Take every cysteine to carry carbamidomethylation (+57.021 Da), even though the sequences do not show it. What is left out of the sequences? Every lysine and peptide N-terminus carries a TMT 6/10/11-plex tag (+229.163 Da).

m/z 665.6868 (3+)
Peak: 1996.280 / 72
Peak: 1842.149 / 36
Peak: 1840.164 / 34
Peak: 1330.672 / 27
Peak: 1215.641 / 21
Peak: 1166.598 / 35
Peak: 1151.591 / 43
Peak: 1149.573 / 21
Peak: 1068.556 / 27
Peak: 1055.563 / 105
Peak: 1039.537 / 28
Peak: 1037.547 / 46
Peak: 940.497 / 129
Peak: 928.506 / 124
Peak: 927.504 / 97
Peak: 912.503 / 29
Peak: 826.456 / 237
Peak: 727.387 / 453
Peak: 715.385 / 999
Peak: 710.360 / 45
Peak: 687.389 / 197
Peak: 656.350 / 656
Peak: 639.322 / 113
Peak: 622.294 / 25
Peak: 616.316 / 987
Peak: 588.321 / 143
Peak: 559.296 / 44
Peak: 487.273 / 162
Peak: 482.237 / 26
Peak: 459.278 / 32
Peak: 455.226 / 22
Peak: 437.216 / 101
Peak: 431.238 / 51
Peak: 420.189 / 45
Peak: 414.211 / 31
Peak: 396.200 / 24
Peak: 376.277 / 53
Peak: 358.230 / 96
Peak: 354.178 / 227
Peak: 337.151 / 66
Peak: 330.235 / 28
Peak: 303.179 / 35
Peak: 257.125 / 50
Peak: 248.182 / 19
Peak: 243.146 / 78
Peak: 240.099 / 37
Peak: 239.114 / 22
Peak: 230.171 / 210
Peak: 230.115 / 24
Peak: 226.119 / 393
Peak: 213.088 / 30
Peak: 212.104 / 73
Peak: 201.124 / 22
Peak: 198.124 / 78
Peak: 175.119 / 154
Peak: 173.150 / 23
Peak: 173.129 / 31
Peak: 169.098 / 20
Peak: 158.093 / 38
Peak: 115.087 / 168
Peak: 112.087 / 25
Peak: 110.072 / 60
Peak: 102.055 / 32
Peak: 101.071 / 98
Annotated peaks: y1 +R (175.119), y2 +Q (303.179), y3 +Q (431.238), y4 +Q (559.296), y5 +P (656.350), y6 +A (727.387), y7 +V (826.456), y8 +T (927.504), y9 +Q (1055.563), b1 +Q (358.230), b2 +E (487.273), b3 +E (616.316), b4 +V (715.385), b6 +PQ (940.497), b7 +Q (1068.556), y1-NH3 (158.093), y3-NH3 (414.211), y5-NH3 (639.322), y6-NH3 (710.360), y9-H2O (1037.547), y10-NH3 (1166.598), b8-H2O (1151.591), a1 (330.235), a2 (459.278), a3 (588.321), a4 (687.389), a6 (912.503), internal-AP (169.098), internal-TV-CO (173.129), internal-PQ-CO (198.124), internal-TV (201.124), internal-QT-H2O (212.104), internal-PQ (226.119), internal-QT (230.115), internal-QQ (257.125), internal-PQQ (354.178), internal-PQQT (455.226), internal-PQQQ (482.237), imm. Q (101.071), imm. E (102.055), imm. R-NH3 (112.087), cleaved tag (230.171)
Shortlist: {"QEEVPQQTVAPQQQR": "very strong, 99%"}
Modifications: only the fixed ones; Chemical formula: C81[13C]4H140N25[15N]O29; Calculated mass: 1994.0384 Da; Mass error: +0.1 ppm; Intensity explained: 85%; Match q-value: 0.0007; Measured neutral mass: 1994.039 Da

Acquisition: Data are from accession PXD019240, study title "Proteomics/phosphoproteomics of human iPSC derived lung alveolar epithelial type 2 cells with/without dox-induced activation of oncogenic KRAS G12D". Taxonomy: Homo sapiens. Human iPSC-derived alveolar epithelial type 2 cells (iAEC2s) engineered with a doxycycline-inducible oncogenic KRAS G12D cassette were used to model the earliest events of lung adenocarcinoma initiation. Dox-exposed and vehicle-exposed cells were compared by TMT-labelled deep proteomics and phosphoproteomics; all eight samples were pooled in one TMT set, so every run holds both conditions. Sample details: strain: iPSC line with NKX2-1 GFP and SFTPC tdTomato reporters; material: iPSC-derived alveolar epithelial type 2 cells; genotype: doxycycline-inducible KRAS G12D in AAVS1; extract: whole proteome; tmt mix: doxycycline vs vehicle. Enzymatic digestion was performed using trypsin. Source instrument: Q Exactive HF-X. Note that fragments of known charge are reported as if singly charged.